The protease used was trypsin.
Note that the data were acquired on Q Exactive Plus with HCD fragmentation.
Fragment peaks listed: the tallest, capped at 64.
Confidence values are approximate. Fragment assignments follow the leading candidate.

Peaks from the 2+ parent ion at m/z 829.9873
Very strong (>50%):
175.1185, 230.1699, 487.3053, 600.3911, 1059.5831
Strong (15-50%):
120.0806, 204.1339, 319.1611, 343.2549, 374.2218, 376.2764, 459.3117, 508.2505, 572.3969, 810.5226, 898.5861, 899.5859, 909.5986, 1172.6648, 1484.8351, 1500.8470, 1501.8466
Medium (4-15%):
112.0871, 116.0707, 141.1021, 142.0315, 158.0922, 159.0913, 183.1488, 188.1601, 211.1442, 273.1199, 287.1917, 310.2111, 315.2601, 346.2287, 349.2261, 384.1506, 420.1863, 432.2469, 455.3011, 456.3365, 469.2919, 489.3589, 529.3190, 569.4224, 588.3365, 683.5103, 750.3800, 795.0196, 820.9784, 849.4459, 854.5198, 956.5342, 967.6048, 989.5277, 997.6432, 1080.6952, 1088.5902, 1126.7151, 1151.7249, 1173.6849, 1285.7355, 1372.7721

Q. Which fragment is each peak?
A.
112.09 → imm. R-NH3
120.08 → imm. F
158.09 → y_1-NH3
175.12 → y_1
183.15 → internal LP-CO
211.14 → internal LP
230.17 → intact tag
273.12 → y_2-NH3
287.19 → b_1
310.21 → internal PIV
346.23 → a_2
374.22 → b_2
420.19 → y_3-NH3
459.31 → a_3
469.29 → b_3-H2O
487.31 → b_3
508.25 → y_4
572.40 → a_4
600.39 → b_4
750.38 → y_6
810.52 → b_6
820.98 → precursor-H2O++
849.45 → y_7
909.60 → b_7
1059.58 → y_9
1151.72 → b_9
1172.66 → y_10
1285.74 → y_11
1372.77 → y_12
1484.84 → b_12

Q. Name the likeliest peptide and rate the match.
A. (tmt)-GSLLPIVIEAFDR
Probability correct: 99%
Could also be: none

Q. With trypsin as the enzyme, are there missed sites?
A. No.

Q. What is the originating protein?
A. Cobyric acid synthase (cobQ, A0A5P6N7C3), residues 110 to 122.

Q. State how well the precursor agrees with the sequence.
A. Since the calculated m/z is 829.9876, the error works out to -0.3 ppm.